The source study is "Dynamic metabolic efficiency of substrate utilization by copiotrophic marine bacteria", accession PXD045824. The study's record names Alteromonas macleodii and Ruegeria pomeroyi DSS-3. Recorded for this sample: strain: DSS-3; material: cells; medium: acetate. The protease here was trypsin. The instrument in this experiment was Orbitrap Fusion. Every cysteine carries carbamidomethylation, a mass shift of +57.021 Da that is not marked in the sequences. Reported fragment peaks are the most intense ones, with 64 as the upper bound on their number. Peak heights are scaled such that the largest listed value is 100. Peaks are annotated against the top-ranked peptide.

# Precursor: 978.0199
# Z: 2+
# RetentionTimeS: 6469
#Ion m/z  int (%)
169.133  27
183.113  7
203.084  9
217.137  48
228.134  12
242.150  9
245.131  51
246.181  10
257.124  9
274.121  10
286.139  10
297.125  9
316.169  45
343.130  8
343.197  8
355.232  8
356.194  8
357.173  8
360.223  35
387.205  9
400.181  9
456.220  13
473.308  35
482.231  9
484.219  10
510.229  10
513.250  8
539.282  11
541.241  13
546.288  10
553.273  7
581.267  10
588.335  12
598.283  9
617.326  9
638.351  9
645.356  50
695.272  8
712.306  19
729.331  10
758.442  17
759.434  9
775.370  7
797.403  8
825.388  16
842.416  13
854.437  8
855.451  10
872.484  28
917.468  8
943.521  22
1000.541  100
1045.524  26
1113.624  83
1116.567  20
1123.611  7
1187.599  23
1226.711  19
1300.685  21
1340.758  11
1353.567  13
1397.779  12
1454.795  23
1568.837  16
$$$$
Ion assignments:
mz,ion
246.181,y2 +VK
360.223,y3 +N
473.308,y4 +L
588.335,y5 +D
645.356,y6 +G
758.442,y7 +I
872.484,y8 +N
943.521,y9 +A
1000.541,y10 +G
1113.624,y11 +L
1226.711,y12 +I
1340.758,y13 +N
1397.779,y14 +G
1454.795,y15 +G
1568.837,y16 +N
245.131,b2 +IM
316.169,b3 +A
387.205,b4 +A
729.331,b8
842.416,b9 +I
343.197,y3-NH3
855.451,y8-NH3
484.219,b5-NH3
541.241,b6-NH3
712.306,b8-NH3
825.388,b9-NH3
217.137,a2
203.084,MA internal
228.134,NI internal
257.124,AAN internal
274.121,MAA internal
286.139,IGD internal
355.232,ILGA internal
356.194,LGAN internal
400.181,NIGD internal
Sequence: IMAANGGNILGANIGDLNVK
Match confidence: 99%
Modified residues: none; Chemical formula: C83H143N25O27S; Theoretical neutral mass: 1954.0306 Da; Share of listed intensity explained: 71%; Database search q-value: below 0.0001; Protein: Lipoprotein (SPO0504, Q5LW39); Residues: 162-181; Protein's organism: Ruegeria pomeroyi; Neutral mass: 1954.025 Da; Residues the ladder does not order: I1-M2, V19-K20
Probably co-isolated: ALGDVTVLAAGASAAAAGEAAAK/2 at m/z 978.52, with b3 242.150, y6 546.288, y7 617.326, y11 917.468, y13 1045.524, y14 1116.567, y15 1187.599, y16 1300.685